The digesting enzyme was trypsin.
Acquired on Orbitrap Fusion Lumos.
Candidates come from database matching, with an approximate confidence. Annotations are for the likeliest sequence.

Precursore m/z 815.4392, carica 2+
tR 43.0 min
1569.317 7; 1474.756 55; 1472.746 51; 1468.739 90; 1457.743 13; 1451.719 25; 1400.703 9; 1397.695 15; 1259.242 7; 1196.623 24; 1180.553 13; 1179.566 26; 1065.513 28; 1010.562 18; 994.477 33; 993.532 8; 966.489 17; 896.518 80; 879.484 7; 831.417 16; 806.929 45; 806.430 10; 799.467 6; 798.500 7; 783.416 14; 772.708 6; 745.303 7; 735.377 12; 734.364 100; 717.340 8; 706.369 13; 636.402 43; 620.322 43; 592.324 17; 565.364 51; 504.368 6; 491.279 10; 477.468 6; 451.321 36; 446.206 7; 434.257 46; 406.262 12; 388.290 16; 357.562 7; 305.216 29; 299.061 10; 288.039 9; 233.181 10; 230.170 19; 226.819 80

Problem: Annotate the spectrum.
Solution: 451.321 [y1+], 565.364 [y2+], 636.402 [y3+], 799.467 [y4+], 896.518 [y5+], 1010.562 [y6+], 1196.623 [y8+], 434.257 [b1+], 491.279 [b2+], 620.322 [b3+], 734.364 [b4+], 831.417 [b5+], 994.477 [b6+], 1065.513 [b7+], 1179.566 [b8+], 879.484 [y5-NH3+], 993.532 [y6-NH3+], 717.340 [b4-NH3+], 406.262 [a1+], 592.324 [a3+], 706.369 [a4+], 966.489 [a6+], 806.430 [p-H2O++], 806.929 [p-NH3++], 446.206 [int(NPYA)], 305.216 [cleaved tag]

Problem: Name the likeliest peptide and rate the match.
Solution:
1. (+304.21)-EGENPYANK(+304.21) - firm, 99%

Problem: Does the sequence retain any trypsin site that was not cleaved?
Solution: The peptide contains none.

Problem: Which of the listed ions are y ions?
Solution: y1, y2, y3, y4, y5, y6 and y8.

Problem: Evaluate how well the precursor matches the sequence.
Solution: With a calculated m/z of 815.4400, the error comes to -1.0 ppm.

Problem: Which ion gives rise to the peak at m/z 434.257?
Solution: The signal at m/z 434.257 is annotated b1+: the first residue (E), charge 1+.